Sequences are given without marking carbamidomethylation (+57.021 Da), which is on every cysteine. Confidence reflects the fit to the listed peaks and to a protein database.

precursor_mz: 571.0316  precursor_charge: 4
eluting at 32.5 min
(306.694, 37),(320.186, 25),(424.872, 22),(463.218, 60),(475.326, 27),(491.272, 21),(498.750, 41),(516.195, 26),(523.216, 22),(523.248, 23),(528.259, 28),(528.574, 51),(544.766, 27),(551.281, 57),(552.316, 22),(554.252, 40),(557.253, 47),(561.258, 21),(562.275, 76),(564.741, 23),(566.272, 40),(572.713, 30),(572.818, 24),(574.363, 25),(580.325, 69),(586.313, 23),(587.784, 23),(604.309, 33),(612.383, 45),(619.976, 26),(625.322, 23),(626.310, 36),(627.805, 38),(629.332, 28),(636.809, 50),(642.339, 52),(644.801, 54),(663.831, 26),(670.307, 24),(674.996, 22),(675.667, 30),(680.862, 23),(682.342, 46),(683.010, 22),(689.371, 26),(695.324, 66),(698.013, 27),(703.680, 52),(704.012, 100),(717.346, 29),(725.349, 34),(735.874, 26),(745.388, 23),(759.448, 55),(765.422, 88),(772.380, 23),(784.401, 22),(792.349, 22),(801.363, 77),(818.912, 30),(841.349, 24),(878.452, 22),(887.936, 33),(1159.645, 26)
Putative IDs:
1) ATSFTHAM[Oxidation]QMGTEIFHSLKK	0.55
2) ATSFTHAMQM[Oxidation]GTEIFHSLKK	0.35
Same sequence; the site is what is uncertain.
Precursor neutral mass: 2280.097 Da
What each peak is, taking the likeliest candidate: 306.69: y5^2; 475.33: y4; 580.33: y10^2; 612.38: y5; 703.68: y18^3; 704.01: y18^3 13C; 759.45: y6; 818.91: y14^2; 1159.65: y10

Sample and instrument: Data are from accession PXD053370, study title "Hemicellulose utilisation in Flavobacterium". This one is from Flavobacterium sp. F52. The sample: material: whole cells; medium: minimal A medium with glucose. Cleaved with trypsin. Acquisition instrument: Orbitrap Fusion.